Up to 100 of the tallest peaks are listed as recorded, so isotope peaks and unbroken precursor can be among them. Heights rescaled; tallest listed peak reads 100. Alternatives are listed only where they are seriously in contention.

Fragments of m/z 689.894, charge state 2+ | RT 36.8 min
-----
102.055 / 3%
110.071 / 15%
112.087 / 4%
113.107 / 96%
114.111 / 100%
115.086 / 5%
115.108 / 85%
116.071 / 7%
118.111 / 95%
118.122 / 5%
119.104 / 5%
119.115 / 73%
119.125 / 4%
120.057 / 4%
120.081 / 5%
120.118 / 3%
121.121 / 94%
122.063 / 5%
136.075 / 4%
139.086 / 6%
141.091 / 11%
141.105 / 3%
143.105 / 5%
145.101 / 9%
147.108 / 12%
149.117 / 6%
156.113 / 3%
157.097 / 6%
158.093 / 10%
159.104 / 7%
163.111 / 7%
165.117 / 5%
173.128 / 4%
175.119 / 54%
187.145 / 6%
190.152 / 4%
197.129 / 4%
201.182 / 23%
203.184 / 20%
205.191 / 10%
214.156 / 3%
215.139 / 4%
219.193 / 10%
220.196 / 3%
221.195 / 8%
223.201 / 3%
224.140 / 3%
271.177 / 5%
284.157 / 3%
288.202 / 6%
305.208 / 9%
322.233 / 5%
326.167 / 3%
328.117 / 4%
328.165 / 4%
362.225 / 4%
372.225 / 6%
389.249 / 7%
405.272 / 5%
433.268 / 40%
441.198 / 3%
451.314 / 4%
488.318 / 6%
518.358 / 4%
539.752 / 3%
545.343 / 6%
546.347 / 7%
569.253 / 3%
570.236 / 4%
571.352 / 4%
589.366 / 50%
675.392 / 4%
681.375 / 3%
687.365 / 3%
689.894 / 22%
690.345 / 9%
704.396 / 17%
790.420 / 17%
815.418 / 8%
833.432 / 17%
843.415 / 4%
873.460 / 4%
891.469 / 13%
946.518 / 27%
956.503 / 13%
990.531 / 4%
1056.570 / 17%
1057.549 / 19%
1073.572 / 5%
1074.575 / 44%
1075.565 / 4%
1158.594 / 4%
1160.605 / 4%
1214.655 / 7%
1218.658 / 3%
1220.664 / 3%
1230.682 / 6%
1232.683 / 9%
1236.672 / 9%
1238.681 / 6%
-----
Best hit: (+304.21)-QLEDTVTLR
Confidence: 99%
Could also be: nothing close
Modified residues: an iTRAQ 8-plex tag on the N-terminus | Molecular formula: C52[13C]7H103N16[15N]O20 | Order taken from the database: none
Ion assignments: 102.055 is Imm-E; 112.087 is Imm-R-NH3; 113.107 is reporter ion; 114.111 is reporter ion; 115.108 is reporter ion; 118.111 is reporter ion; 118.122 is reporter ion; 119.104 is reporter ion; 119.115 is reporter ion; 120.118 is reporter ion; 121.121 is reporter ion; 158.093 is y1-NH3; 175.119 is y1; 187.145 is internal-TL-CO; 197.129 is internal-TL-H2O; 215.139 is internal-TL; 271.177 is y2-NH3; 288.202 is y2; 372.225 is y3-NH3; 389.249 is y3; 405.272 is a1; 433.268 is b1; 488.318 is y4; 518.358 is a2; 546.347 is b2; 571.352 is y5-H2O; 589.366 is y5; 675.392 is b3; 681.375 is precursor-NH3(2+); 687.365 is y6-NH3; 689.894 is precursor(2+); 704.396 is y6; 790.420 is b4; 815.418 is y7-H2O; 833.432 is y7; 873.460 is b5-H2O; 891.469 is b5; 946.518 is y8; 990.531 is b6; 1073.572 is b7-H2O; 1074.575 is b7-NH3

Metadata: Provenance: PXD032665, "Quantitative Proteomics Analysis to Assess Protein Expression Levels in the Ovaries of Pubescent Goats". The biological material was derived from Capra hircus. The sample: strain: Anhui white goat; material: ovary; itraq mix: prepubertal and pubertal ovaries. The protease used was trypsin. What were the spectra measured on? Q Exactive HF.